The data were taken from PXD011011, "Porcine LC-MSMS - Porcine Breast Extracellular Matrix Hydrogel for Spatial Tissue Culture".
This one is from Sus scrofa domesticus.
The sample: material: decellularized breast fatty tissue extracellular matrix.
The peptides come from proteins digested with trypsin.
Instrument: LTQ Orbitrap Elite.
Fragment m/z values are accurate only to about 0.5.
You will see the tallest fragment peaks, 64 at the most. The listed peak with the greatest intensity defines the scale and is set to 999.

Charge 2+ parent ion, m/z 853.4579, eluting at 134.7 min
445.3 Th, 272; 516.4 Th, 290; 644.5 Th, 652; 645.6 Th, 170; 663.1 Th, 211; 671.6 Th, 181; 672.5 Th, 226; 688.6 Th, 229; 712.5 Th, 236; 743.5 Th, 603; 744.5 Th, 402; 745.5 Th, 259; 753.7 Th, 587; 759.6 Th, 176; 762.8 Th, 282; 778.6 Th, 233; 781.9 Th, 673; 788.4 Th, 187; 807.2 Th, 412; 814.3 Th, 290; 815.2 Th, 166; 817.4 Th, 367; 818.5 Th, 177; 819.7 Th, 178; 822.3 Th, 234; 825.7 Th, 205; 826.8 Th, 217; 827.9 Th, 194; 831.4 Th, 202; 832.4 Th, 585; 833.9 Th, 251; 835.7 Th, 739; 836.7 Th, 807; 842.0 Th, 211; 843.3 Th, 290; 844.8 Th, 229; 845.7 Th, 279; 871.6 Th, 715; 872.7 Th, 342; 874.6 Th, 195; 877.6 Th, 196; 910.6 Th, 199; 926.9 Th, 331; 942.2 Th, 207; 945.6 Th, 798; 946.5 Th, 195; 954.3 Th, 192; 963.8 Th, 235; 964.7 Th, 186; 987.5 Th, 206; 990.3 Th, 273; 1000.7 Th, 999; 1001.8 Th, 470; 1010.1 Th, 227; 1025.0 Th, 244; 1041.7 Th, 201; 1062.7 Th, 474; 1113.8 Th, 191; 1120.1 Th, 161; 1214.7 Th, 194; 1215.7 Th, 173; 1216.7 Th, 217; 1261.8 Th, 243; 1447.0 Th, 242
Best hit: SIYQTLEGAVQAGQLK, 0.99
Monoisotopic mass: 1704.9046 Da | Error: -2.0 ppm | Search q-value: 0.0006
Fragment ions:
1000.7,y10
945.6,b9-H2O
835.7,b7
871.6,y9
644.5,y6
743.5,y7
753.7,y14 2+
1062.7,b10
1001.8,y10 M+1
817.4,b7-H2O
872.7,y9 M+1
516.4,y5
445.3,y4
1261.8,b12
1214.7,y12
1113.8,y11
1215.7,y12 M+1
645.6,y6 M+1